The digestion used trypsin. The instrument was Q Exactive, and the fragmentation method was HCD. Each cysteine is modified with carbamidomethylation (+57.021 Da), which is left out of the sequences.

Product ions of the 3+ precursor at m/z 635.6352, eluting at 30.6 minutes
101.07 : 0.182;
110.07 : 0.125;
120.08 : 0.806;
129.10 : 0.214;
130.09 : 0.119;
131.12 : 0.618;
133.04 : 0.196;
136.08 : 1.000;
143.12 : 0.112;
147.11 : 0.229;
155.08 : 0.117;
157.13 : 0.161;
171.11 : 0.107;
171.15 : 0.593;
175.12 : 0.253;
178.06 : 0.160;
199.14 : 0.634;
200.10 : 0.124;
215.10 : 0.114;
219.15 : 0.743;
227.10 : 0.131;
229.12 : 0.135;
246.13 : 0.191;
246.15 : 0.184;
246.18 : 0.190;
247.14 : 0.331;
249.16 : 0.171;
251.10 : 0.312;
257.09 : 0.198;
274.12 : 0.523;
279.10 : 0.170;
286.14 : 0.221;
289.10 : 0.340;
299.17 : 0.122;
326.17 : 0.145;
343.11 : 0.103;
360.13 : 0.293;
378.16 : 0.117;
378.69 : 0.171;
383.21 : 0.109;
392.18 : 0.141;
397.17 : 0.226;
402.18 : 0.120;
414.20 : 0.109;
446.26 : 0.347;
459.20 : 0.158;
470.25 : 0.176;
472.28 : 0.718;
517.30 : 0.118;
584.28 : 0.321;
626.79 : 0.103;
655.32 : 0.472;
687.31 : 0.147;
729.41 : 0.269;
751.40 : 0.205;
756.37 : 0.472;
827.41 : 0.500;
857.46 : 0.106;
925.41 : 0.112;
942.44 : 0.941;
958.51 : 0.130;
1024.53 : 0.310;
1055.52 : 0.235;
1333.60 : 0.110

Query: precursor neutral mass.
Multiplying (m/z − 1.00728) by 3 gives a neutral mass of 1903.884 Da.

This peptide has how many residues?
It contains 17 residues.

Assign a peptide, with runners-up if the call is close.
ICQAVDYIDATANSHAR (confidence 0.99)

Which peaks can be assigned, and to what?
136.08 immonium Y
942.44 y9
274.12 b2
827.41 y8
756.37 y7
655.32 y6
584.28 y5
360.13 int. CQA
175.12 y1
1055.52 y10
286.14 int. AVD
133.04 immonium C(cam)
246.13 a2
246.15 y2
101.07 immonium Q
470.25 y4
378.69 y7^2
459.20 int. CQAV
687.31 b6
392.18 int. DYI
110.07 immonium H
299.17 int. QAV
402.18 b3
378.16 int. VDY
925.41 y9-NH3
1333.60 y12
383.21 y3
414.20 int. QAVD

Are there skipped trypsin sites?
There are none.

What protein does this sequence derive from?
ATP-dependent 6-phosphofructokinase (DASC09_037790, A0AAV5QP62, Saccharomycopsis crataegensis), residues 360 to 376.